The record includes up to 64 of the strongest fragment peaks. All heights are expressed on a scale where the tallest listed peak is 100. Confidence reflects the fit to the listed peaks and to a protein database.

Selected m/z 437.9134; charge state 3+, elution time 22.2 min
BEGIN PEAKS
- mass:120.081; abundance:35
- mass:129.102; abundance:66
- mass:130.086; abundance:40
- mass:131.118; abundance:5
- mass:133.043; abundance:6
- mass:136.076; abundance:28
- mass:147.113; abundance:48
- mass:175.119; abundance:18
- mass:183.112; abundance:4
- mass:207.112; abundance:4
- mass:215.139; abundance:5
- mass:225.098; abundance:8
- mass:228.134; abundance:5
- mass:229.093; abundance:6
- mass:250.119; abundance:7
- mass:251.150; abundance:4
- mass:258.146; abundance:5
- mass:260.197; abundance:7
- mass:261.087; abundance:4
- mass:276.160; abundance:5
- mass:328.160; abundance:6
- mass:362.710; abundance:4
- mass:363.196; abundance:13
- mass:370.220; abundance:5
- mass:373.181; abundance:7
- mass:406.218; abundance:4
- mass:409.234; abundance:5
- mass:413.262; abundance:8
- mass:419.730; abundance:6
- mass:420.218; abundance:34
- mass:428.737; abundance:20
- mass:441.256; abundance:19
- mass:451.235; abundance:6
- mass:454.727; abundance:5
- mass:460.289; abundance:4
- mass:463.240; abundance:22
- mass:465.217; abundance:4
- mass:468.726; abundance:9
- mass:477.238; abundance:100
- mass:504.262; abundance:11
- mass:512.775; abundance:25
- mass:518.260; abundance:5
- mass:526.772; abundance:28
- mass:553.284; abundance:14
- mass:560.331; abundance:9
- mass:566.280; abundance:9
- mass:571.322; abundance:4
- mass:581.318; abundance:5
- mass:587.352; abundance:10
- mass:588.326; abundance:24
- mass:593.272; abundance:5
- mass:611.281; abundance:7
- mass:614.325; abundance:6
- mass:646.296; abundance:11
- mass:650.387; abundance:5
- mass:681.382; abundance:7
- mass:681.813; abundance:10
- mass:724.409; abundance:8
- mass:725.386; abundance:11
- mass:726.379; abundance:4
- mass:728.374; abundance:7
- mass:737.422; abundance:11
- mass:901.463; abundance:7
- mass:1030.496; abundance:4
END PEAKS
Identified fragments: {"b2-NH3 2+": 120.081, "y1-H2O": 129.102, "y1-NH3": 130.086, "y1": 147.113, "int NN": 229.093, "y2": 260.197, "int NNV": 328.160, "y6 2+": 362.710, "b6 2+": 363.196, "b3": 370.220, "a4": 413.262, "b7 2+": 420.218, "b4": 441.256, "int HNNV": 465.217, "b8-NH3 2+": 468.726, "b8 2+": 477.238, "b9-NH3 2+": 518.260, "b9 2+": 526.772, "a5": 560.331, "y5": 587.352, "b5": 588.326, "y6": 724.409, "b6": 725.386}
Candidate peptides: {"RVNAFHNNVIK": "99%"}
Modifications: none; Elemental formula: C58H94N20O15; Precursor error: -1.8 ppm; Share of listed intensity explained: 60%; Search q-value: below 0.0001; Source protein: Vitellogenin domain-containing protein (pum2, A0A8C4GTF6); Residues: 3225-3235; Observed mass: 1310.718 Da; Residues whose order the peaks leave open: R1-N3

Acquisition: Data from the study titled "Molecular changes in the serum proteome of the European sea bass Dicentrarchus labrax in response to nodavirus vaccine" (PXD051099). The sample under study is from Dicentrarchus labrax. Conditions of this sample: material: blood serum. Digestion of the proteins employed trypsin. The mass spectrometer used for acquisition was Orbitrap Exploris 480.